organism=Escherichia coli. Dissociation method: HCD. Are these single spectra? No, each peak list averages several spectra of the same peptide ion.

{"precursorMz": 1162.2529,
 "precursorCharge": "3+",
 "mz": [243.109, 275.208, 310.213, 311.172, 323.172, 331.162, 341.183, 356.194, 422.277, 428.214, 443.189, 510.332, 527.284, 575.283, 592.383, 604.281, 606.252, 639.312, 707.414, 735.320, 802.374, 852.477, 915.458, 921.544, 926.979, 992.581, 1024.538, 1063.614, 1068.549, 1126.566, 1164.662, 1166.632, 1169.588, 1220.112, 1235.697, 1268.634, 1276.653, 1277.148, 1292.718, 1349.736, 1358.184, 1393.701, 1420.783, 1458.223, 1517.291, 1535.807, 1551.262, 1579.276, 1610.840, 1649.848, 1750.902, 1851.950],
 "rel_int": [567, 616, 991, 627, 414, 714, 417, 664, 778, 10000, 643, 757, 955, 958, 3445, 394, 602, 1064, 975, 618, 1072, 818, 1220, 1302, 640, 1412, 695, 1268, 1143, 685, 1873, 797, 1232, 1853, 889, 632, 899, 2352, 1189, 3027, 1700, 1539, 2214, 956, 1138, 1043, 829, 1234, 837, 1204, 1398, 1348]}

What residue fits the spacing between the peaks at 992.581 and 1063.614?
The spacing comes out at 71.033. That corresponds to alanine (A), residue mass 71.037.

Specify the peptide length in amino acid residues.
It contains 35 residues.

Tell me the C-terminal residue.
Lysine, written K.

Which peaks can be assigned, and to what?
275.208: y2 | 422.277: y3 | 592.383: y5 | 707.414: y6 | 921.544: y8 | 992.581: y9 | 1063.614: y10 | 1164.662: y11 | 1235.697: y12 | 1292.718: y13 | 1349.736: y14 | 1420.783: y15 | 1535.807: y16 | 1649.848: y17 | 1750.902: y18 | 1851.950: y19 | 1068.549: y22^2+ | 1169.588: y24^2+ | 1220.112: y25^2+ | 1276.653: y26^2+ | 1358.184: y27^2+ | 1393.701: y28^2+ | 1458.223: y29^2+ | 1579.276: y32^2+ | 310.213: b3-H2O | 915.458: b9-H2O | 243.109: internal GGQ | 356.194: internal IGGQ | 1277.148: y26^2+ 13C

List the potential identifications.
ITIGGQEAYLTSDGNLTTNDAGGATAATLDGLFKK - 0.99